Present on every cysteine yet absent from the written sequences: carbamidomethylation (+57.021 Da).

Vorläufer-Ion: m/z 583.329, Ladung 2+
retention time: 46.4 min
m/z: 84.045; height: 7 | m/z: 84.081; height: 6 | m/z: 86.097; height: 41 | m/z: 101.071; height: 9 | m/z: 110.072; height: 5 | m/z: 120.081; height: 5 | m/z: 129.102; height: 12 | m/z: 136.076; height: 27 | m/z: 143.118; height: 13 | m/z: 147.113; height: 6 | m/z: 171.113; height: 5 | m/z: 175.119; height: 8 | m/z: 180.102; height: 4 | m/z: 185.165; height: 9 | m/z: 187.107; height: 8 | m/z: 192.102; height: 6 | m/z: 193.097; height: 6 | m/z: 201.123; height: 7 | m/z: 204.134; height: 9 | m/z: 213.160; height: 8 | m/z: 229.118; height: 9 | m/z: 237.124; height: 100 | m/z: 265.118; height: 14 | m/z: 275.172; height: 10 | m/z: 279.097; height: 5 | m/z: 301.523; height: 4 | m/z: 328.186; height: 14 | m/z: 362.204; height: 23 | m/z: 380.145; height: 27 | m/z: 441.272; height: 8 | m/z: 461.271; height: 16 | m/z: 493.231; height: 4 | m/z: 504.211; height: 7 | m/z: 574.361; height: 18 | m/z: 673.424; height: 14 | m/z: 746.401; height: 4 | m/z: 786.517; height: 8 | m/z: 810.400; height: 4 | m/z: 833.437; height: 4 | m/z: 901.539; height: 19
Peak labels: 147.11: y1 +K; 204.13: y2 +G; 275.17: y3 +A; 362.20: y4 +S; 461.27: y5 +V; 574.36: y6 +L; 673.42: y7 +V; 901.54: y9 +DL; 265.12: b2 +TY; 380.15: b3 +D; 493.23: b4 +L; 129.10: y1-H2O; 187.11: y2-NH3; 237.12: a2; 185.17: internal LV-CO; 201.12: internal DL-CO; 213.16: internal LV; 229.12: internal DL; 279.10: internal YD; 328.19: internal DLV; 441.27: internal DLVL; 84.08: K-NH3 immonium; 86.10: L/I immonium; 136.08: Y immonium
Leading candidate: TYDLVLVSAGK - 99%
Modifications: none | Elemental formula: C53H88N12O17 | Calculated monoisotopic mass: 1164.6390 Da | Share of listed intensity explained: 81% | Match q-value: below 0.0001 | Observed mass: 1164.643 Da | Stretches of unproven order: T1-Y2

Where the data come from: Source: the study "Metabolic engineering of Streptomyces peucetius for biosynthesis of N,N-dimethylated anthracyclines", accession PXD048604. The material is from Streptomyces peucetius subsp. caesius. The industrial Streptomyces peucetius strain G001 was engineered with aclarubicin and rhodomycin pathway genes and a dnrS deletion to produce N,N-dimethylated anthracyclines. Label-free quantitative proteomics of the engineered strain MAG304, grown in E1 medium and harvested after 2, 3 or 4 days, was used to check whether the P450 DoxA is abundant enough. Peptides were produced with trypsin as the protease. Run on Q Exactive HF, fragmented with HCD.